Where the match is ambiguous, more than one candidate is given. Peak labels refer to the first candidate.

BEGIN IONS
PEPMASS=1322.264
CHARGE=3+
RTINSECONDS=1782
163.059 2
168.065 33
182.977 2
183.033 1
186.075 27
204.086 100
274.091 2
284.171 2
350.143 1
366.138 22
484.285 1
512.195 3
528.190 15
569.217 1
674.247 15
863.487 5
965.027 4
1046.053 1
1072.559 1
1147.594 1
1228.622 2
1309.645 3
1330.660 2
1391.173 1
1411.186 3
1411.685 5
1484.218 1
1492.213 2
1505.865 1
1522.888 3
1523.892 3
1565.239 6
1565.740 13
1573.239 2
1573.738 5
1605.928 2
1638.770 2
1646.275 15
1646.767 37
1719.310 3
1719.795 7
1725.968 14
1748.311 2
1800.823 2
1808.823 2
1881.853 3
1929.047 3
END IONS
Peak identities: no assignments
What it could be: no reliable match
Precursor neutral mass: 3963.770 Da

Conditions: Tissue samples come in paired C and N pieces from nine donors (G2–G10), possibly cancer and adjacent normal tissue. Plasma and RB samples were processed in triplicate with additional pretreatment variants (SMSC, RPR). The protease here was trypsin. Spectra were acquired by HCD fragmentation.